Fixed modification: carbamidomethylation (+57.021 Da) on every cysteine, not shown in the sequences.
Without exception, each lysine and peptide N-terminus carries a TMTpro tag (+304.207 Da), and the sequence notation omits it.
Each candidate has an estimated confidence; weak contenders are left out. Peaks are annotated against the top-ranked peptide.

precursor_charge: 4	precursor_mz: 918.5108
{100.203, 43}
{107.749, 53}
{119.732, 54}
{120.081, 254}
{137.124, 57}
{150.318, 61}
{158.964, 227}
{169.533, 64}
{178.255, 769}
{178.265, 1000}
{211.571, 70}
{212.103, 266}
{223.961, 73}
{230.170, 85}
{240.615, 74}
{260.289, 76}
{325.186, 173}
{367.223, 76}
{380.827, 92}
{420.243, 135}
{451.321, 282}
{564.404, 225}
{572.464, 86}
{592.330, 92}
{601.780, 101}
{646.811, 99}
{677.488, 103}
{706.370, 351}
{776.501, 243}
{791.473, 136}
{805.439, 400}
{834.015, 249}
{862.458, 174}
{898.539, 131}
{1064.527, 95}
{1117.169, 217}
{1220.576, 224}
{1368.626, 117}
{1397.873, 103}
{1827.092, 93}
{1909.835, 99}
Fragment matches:
451.321  y1
564.404  y2
677.488  y3
776.501  y8 2+
834.015  y9 2+
898.539  y10 2+
1117.169  y14 2+
420.243  b1
592.330  b3
706.370  b4
805.439  b5
862.458  b6
1220.576  b10
212.103  internal PN
325.186  internal PNI
120.081  imm F
Match: DATNVGDEGGFAPNILEN[+0.9840]KEALELLK, probability 98%
Molecular formula: C144[13C]21H267N33[15N]6O53
Mass error: +5.9 ppm
Bond coverage: 13 of 25
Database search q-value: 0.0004
From protein: Alpha-enolase (Eno1, P17182)
Protein's organism: Mus musculus
Order taken from the database: A2-T3, D7-G10, F11-A12, P13-L16, K19-E23

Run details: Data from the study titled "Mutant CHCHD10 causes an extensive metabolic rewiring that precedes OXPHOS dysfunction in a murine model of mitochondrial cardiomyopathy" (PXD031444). The biological material was derived from Mus musculus. Sample details: material: heart. Digestion enzyme: trypsin. Instrument and fragmentation method: Orbitrap Fusion Lumos, HCD.